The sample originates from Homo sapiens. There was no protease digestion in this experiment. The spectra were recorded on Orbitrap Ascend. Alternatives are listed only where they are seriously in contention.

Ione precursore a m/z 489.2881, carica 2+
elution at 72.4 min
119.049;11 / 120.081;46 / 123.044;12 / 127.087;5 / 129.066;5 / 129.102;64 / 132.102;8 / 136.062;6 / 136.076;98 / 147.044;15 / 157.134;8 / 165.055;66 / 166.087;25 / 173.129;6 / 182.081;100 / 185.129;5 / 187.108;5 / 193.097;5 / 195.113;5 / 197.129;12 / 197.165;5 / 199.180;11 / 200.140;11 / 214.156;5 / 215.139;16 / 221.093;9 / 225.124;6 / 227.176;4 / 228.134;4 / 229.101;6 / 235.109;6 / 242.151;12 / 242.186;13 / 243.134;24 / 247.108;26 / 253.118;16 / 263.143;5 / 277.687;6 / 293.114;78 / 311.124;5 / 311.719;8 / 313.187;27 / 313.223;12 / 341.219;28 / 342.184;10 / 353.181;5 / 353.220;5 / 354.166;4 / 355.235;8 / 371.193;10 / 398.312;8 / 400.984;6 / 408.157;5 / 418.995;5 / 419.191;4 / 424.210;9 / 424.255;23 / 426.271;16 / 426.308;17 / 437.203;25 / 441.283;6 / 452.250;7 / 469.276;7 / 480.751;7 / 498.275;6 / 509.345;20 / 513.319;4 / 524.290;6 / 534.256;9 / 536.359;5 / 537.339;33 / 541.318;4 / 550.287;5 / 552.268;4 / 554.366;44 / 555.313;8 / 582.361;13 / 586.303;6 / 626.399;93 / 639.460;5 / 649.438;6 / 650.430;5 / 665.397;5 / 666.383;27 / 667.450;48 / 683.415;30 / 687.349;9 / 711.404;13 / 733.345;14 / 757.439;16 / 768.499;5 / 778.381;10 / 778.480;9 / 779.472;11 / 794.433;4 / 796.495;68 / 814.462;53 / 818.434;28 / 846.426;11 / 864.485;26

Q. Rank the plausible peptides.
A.
1. IKAIQLEY (confident, 99%)

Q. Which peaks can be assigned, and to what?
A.
immonium Y 136.076
y1 182.081
b2 242.186
b5²⁺ 277.687
y2-H2O 293.114
y2 311.124
internal AIQ 313.187
b3 313.223
internal QLE-H2O 353.181
internal IQL 355.235
internal QLE 371.193
a4 398.312
y3 424.210
internal AIQL 426.271
b4 426.308
internal KAIQ 441.283
y4-H2O 534.256
b5-H2O 536.359
b5-NH3 537.339
y4 552.268
b5 554.366
a6 639.460
b6-H2O 649.438
b6-NH3 650.430
b6 667.450
a7 768.499
b7-H2O 778.480
b7-NH3 779.472
b7 796.495
y7 864.485
Another precursor seems to contribute: AKPMLPSSF, charge 2, m/z 489.26; its peaks: y1 166.087, b2 200.140, y2 253.118, y4 437.203, b5 541.318, y5 550.287, y7 778.381